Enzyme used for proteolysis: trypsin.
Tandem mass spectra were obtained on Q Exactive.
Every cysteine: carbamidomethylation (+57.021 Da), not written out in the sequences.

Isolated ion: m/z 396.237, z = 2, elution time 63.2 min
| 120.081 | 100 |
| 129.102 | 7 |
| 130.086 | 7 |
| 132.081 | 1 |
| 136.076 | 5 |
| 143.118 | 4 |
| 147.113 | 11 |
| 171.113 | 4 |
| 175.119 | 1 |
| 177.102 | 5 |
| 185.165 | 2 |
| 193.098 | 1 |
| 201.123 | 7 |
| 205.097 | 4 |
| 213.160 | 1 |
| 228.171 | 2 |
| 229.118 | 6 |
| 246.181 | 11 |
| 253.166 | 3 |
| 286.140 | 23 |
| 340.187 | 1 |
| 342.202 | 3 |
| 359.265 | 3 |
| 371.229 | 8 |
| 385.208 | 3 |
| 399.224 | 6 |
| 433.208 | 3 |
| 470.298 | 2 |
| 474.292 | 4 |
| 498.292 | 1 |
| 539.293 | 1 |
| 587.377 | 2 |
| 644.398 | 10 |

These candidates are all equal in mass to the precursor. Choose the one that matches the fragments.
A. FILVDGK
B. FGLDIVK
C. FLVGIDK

The answer is B, FGLDIVK. Matches (b and y ions) = 2 for A, 8 for B and 2 for C.

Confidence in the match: confident, 99%
Peak labels: F immonium at 120.08; internal-GLD at 286.14; y1+ at 147.11; y2+ at 246.18; y6+ at 644.40; y1-H2O+ at 129.10; internal-LD-CO at 201.12; y1-NH3+ at 130.09; internal-LD at 229.12; internal-GLDI at 399.22; a2+ at 177.10; internal-GL at 171.11; b2+ at 205.10; y4+ at 474.29; internal-GL-CO at 143.12; y3+ at 359.27; internal-LDI at 342.20; b4+ at 433.21; y5+ at 587.38; internal-IV-CO at 185.17; y2-H2O+ at 228.17; internal-IV at 213.16